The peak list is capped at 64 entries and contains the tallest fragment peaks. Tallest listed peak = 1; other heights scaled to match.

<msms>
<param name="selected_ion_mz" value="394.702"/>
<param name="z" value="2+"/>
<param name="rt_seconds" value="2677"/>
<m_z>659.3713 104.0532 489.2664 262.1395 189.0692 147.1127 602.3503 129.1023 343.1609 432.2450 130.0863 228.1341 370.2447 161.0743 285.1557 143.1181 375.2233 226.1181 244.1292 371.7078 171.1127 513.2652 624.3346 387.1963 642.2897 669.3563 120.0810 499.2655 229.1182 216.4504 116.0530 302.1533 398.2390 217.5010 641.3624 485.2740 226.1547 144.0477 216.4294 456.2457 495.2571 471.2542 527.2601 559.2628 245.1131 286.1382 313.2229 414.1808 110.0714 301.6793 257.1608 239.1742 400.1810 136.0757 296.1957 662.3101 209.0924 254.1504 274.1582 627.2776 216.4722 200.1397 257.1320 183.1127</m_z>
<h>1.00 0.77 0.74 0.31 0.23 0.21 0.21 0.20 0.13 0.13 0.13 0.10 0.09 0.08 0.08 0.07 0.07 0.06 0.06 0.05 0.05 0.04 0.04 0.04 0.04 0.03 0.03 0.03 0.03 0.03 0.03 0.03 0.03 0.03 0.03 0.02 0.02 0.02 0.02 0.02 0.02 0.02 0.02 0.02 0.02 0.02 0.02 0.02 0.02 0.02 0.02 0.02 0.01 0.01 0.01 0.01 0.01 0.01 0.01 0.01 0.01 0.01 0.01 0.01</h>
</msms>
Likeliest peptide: GVPCGDIK
Certainty: fairly high, 85%
Modified residues: none
Matched intensity: 14%
Bonds covered: 4 of 7
Residues whose order the peaks leave open: G1-P3, D6-I7
Peak labels:
a(2)+: 129.1023
y(1)-NH3+: 130.0863
y(1)+: 147.1127
a(3)+: 226.1547
b(3)+: 254.1504
y(3)+: 375.2233
b(5)+: 414.1808
y(4)+: 432.2450
b(7)+: 642.2897

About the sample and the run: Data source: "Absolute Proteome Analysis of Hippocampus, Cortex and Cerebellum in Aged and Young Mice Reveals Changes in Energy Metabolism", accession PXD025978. The sample analysed here came from Mus musculus. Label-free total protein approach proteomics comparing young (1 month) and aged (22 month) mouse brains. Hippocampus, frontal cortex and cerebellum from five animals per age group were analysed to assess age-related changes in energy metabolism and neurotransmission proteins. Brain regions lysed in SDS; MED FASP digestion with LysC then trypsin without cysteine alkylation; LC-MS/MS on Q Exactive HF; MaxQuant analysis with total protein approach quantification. Sample conditions: strain: C57BL/10J; extract: SDS lysate, MED FASP LysC and trypsin digest. The digest was prepared with trypsin. How were the spectra acquired? On Q Exactive HF, using HCD.